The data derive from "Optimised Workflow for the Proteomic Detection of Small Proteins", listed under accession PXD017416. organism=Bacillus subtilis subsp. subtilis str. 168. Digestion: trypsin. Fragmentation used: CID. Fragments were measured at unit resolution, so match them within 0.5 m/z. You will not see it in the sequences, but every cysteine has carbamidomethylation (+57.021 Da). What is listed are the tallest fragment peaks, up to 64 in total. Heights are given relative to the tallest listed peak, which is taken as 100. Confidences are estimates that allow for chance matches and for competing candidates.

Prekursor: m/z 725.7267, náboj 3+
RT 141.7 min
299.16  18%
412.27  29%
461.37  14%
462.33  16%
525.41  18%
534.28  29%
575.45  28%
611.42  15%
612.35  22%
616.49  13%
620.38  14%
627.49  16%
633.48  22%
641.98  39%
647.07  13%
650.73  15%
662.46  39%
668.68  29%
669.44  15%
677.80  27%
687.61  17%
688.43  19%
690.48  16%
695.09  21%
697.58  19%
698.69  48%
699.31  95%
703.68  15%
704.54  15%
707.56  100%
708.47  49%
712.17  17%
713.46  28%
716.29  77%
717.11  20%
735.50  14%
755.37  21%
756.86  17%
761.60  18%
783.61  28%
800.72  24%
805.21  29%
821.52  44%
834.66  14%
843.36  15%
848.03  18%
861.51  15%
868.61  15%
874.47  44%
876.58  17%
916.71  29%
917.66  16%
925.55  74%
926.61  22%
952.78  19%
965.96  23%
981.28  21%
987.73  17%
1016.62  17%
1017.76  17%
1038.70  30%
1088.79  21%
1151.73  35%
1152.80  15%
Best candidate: QAIQSTTIAGETVIVSIWEK with an M+1 precursor
Conf.: 90%
Mods: none
Ions assigned:
299.16  18% (?)
412.27  29% (?)
461.37  14% (?)
462.33  16% (y3)
525.41  18% (?)
534.28  29% (?)
575.45  28% (y4)
611.42  15% (b6-H2O)
612.35  22% (b6-NH3)
616.49  13% (?)
620.38  14% (?)
627.49  16% (?)
633.48  22% (?)
641.98  39% (b13-H2O++)
647.07  13% (?)
650.73  15% (?)
662.46  39% (y5)
668.68  29% (?)
669.44  15% (?)
677.80  27% (?)
687.61  17% (?)
688.43  19% (?)
690.48  16% (?)
695.09  21% (?)
697.58  19% (?)
698.69  48% (b14-H2O++)
699.31  95% (?)
703.68  15% (?)
704.54  15% (?)
707.56  100% (b14++)
708.47  49% (?)
712.17  17% (?)
713.46  28% (b7-NH3)
716.29  77% (?)
717.11  20% (?)
735.50  14% (?)
755.37  21% (?)
756.86  17% (?)
761.60  18% (y6)
783.61  28% (?)
800.72  24% (b16++)
805.21  29% (?)
821.52  44% (?)
834.66  14% (?)
843.36  15% (b8)
848.03  18% (?)
861.51  15% (?)
868.61  15% (?)
874.47  44% (y7)
876.58  17% (?)
916.71  29% (?)
917.66  16% (?)
925.55  74% (?)
926.61  22% (?)
952.78  19% (?)
965.96  23% (?)
981.28  21% (?)
987.73  17% (?)
1016.62  17% (?)
1017.76  17% (?)
1038.70  30% (?)
1088.79  21% (?)
1151.73  35% (?)
1152.80  15% (?)